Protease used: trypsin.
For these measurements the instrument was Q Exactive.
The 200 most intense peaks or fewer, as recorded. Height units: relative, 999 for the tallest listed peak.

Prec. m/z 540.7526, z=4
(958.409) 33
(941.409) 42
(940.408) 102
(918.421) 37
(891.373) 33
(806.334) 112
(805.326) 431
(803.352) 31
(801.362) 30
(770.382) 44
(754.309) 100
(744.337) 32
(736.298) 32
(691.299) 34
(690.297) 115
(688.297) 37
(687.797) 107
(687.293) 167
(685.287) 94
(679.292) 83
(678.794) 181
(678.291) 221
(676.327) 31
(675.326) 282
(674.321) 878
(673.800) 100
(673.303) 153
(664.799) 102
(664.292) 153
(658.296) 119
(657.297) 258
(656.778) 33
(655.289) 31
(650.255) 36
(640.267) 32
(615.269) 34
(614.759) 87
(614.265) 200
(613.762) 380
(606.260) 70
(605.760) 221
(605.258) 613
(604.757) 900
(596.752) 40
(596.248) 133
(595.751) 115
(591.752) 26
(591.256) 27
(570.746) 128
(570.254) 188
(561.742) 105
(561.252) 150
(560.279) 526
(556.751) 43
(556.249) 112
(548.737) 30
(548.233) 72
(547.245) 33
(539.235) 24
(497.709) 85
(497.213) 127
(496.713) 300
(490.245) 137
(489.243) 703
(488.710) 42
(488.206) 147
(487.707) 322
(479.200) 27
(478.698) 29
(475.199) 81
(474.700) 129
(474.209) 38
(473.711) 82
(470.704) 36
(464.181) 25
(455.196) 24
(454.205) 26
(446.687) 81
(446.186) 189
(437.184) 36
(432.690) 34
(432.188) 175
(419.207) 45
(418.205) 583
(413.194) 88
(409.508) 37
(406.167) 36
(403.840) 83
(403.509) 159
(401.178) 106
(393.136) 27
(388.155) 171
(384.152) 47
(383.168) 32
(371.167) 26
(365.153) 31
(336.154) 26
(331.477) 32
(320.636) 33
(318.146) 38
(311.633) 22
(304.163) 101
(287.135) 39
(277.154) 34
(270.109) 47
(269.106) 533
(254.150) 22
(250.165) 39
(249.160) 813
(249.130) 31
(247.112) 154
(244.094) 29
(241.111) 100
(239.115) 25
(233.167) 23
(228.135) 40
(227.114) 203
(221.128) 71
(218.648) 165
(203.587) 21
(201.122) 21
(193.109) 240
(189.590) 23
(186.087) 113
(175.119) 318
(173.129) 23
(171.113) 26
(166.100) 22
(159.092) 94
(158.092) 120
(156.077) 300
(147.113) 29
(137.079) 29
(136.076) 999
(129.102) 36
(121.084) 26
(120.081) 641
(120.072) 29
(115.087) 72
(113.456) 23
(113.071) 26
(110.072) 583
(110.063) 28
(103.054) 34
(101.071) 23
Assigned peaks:
m/z 175.119: y(1) +R
m/z 304.163: y(2) +E
m/z 418.205: y(3) +N
m/z 489.243: y(4) +A
m/z 560.279: y(5) +A
m/z 674.321: y(6) +N
m/z 269.106: b(2) +HM
m/z 406.167: b(3) +H
m/z 203.587: b(3)²⁺
m/z 754.309: b(7)
m/z 891.373: b(8) +H
m/z 446.186: b(8)²⁺
m/z 496.713: b(9)²⁺ +T
m/z 331.477: b(9)³⁺
m/z 570.254: b(10)²⁺ +F
m/z 613.762: b(11)²⁺ +S
m/z 409.508: b(11)³⁺
m/z 687.293: b(12)²⁺ +F
m/z 158.092: y(1)-NH3
m/z 287.135: y(2)-NH3
m/z 401.178: y(3)-NH3
m/z 657.297: y(6)-NH3
m/z 770.382: y(7)-NH3
m/z 388.155: b(3)-H2O
m/z 736.298: b(7)-H2O
m/z 437.184: b(8)-H2O²⁺
m/z 487.707: b(9)-H2O²⁺
m/z 604.757: b(11)-H2O²⁺
m/z 678.291: b(12)-H2O²⁺
m/z 241.111: a(2)
m/z 186.087: int. NA
m/z 228.135: int. IN
m/z 239.115: int. HT
m/z 244.094: int. NE
m/z 318.146: int. TFS-H2O
m/z 336.154: int. TFS
m/z 371.167: int. NAAN
m/z 383.168: int. GSHT
m/z 110.072: imm H
m/z 120.081: imm F
m/z 121.084: imm F+i
m/z 270.109: b(2)+i
m/z 419.207: y(3)+i
m/z 446.687: b(8)²⁺+i
m/z 488.206: b(9)-H2O²⁺+i
m/z 488.710: b(9)-H2O²⁺+2i
m/z 490.245: y(4)+i
m/z 497.213: b(9)²⁺+i
m/z 605.258: b(11)-H2O²⁺+i
m/z 605.760: b(11)-H2O²⁺+2i
m/z 606.260: b(11)-H2O²⁺+3i
m/z 614.265: b(11)²⁺+i
m/z 658.296: y(6)-NH3+i
m/z 675.326: y(6)+i
m/z 676.327: y(6)+2i
m/z 678.794: b(12)-H2O²⁺+i
m/z 679.292: b(12)-H2O²⁺+2i
m/z 687.797: b(12)²⁺+i
m/z 688.297: b(12)²⁺+2i
Rank 1: HMHGFGSHTFSFINAANER
Confidence: secure
Chemical formula: C95H134N30O27S
Calculated monoisotopic mass: 2158.9755 Da
Error: +2.7 ppm
Matched intensity: 60%